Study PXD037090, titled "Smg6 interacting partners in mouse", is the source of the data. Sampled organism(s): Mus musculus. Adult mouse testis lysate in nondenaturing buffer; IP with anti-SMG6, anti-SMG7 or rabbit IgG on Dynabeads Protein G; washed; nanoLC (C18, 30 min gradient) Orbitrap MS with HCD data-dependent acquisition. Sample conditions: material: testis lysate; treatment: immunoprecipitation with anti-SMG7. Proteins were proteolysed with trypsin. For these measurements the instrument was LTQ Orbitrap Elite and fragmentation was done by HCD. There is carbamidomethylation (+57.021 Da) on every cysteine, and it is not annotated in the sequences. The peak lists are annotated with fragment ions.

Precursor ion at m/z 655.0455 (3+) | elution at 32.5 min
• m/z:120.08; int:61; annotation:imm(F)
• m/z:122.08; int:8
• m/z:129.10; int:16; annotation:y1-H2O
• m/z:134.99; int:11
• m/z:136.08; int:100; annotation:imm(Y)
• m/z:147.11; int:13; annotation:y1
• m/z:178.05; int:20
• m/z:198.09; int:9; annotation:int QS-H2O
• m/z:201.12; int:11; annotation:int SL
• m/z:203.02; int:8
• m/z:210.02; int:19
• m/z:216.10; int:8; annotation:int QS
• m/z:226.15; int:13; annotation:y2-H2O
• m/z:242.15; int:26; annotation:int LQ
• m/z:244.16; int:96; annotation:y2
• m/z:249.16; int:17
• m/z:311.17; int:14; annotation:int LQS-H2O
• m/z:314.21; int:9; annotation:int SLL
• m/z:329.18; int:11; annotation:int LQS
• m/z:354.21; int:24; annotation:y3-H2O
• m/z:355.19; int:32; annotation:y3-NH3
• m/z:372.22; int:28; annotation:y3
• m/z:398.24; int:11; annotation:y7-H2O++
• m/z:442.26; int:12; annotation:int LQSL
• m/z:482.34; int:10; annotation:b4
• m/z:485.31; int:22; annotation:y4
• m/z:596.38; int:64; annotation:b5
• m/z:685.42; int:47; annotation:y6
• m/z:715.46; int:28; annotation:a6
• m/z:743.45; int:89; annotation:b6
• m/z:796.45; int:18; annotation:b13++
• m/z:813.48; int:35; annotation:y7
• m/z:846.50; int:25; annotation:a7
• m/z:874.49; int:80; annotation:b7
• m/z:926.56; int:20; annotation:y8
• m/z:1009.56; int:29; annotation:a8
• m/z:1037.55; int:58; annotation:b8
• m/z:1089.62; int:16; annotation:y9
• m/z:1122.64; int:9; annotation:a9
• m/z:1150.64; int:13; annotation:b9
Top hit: RLLVNFMYLQSLLQPK - 99%
Mods: none
Molecular formula: C92H151N23O22S
Theoretical neutral mass: 1962.1125 Da
Precursor mass error: +1.1 ppm
Bonds covered: 11 of 15
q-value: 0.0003
Neutral mass: 1962.115 Da
Order not shown by the fragments: R1-V4, S11-L12